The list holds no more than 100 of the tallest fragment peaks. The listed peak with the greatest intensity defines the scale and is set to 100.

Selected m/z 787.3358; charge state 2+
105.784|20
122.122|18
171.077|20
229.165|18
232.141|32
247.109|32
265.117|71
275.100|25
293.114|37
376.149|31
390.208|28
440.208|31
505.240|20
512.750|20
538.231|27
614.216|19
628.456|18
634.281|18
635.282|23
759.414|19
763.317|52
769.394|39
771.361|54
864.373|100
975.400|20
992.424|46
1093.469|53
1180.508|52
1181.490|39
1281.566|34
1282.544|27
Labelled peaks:
ion	m/z
a2	265.117
b2-H2O	275.100
b2	293.114
b3-H2O	376.149
y3	390.208
y4	505.240
y9-H2O²⁺	538.231
y5	634.281
y6	763.317
y7	864.373
y8-NH3	975.400
y8	992.424
y9	1093.469
y10	1180.508
y11	1281.566
Best hit: EYTSTQTEEDNTR - firm
Chemical formula: C62H96N18O30 | Error: +2.0 ppm | Matched intensity: 59% | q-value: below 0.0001 | Organism: Cellulophaga lytica

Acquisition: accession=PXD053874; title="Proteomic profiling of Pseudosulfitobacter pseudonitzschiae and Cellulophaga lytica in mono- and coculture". Species in the dataset: Cellulophaga lytica and Pseudosulfitobacter pseudonitzschiae. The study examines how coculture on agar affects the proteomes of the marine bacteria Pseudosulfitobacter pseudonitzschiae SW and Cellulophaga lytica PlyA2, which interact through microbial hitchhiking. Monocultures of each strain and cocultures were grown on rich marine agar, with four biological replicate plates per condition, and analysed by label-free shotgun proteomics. Sample conditions: material: cells from agar colonies; medium: RMAR agar (1.2% agar). For digestion, trypsin was used. Setup: Orbitrap Exploris 480, HCD.